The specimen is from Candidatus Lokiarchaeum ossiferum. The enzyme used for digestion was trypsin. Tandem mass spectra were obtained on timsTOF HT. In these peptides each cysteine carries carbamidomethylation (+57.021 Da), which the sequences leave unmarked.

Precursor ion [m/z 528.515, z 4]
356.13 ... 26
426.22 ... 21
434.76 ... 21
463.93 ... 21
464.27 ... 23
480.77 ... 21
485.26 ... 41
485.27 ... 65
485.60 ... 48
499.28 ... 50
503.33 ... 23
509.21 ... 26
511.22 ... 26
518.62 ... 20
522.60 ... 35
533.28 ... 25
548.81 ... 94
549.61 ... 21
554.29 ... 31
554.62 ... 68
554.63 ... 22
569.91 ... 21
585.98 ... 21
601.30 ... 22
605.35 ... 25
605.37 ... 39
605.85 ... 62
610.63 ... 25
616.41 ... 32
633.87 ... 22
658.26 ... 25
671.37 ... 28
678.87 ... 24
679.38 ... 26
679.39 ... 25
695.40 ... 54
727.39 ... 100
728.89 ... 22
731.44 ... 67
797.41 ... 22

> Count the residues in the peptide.
Number of residues: 18.

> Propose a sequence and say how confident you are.
EGDLNEPM(ox)LVEHDLSIRK
Est. probability: 99%

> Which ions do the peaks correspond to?
434.76 y7^2+ | 485.26 y12^3+ | 485.60 y12^3+ isotope | 499.28 y8^2+ | 503.33 y4 | 511.22 b5-H2O | 548.81 y9^2+ | 605.35 y10^2+ | 616.41 y5 | 658.26 b6 | 678.87 y11^2+ | 679.38 y11^2+ isotope | 727.39 y12^2+ | 731.44 y6

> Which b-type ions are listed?
b6.

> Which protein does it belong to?
3-ketoacyl-CoA thiolase (NEF87_001314, A0ABY6HRC0), residues 224 to 241.

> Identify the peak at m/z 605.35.
That's y10^2+ at m/z 605.35, in other words the last 10 residues (LVEHDLSIRK), charge 2+.

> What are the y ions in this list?
y4, y5, y6, y7, y8, y9, y10, y11 and y12.